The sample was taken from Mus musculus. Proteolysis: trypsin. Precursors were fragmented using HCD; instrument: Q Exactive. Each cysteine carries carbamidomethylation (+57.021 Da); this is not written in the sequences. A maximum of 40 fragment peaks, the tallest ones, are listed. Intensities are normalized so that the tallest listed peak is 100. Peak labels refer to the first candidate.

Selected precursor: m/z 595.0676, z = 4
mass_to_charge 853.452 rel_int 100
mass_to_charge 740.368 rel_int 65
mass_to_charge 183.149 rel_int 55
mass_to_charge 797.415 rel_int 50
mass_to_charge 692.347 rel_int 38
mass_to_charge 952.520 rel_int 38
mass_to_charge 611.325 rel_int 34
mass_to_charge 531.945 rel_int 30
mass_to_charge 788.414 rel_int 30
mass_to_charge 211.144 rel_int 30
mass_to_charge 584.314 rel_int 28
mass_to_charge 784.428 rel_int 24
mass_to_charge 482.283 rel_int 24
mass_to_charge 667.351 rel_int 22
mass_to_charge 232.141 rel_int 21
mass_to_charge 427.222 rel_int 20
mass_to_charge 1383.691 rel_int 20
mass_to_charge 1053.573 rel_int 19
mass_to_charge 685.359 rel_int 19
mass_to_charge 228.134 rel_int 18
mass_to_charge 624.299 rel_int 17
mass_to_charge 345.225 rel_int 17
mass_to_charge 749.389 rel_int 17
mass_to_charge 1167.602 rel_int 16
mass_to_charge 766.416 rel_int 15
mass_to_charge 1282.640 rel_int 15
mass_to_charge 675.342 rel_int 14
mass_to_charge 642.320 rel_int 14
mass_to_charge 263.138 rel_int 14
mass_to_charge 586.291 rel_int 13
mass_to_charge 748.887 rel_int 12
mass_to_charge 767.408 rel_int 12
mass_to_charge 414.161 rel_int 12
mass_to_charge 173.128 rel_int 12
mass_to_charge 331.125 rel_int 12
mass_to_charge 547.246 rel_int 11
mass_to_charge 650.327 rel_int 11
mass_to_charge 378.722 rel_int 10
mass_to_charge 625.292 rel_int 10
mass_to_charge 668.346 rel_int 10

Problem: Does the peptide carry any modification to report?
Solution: Yes. Present: a diglycine remnant of ubiquitin on K4.

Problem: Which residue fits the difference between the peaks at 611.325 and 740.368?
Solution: The peaks are 129.043 apart, matching glutamate (E) with residue mass 129.043.

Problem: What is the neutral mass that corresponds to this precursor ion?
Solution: (m/z − 1.00728) × 4 = 2376.241 Da.

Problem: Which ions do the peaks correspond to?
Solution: int PL-28 = 183.15; int PL = 211.14; b2 = 228.13; y2 = 232.14; int TDN = 331.13; y3 = 345.23; y4 = 482.28; y14^3+ = 531.95; b4 = 584.31; y5 = 611.33; b5-18 = 667.35; b5 = 685.36; y12^2+ = 692.35; y6 = 740.37; y13^2+ = 748.89; y13^2+ isotope = 749.39; b6-18 = 766.42; b6-17 = 767.41; b6 = 784.43; y14-18^2+ = 788.41; y14^2+ = 797.42; y7 = 853.45; y8 = 952.52; y9 = 1053.57; y10 = 1167.60; y11 = 1282.64; y12 = 1383.69

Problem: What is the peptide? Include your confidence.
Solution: INNK[+114.0429]TVPLTDNTVIEEHLGR
Conf.: 0.99

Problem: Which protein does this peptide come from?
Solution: Large ribosomal subunit protein uL30-like 1 (Rpl7l1, Q9D8M4), residues 160 to 179.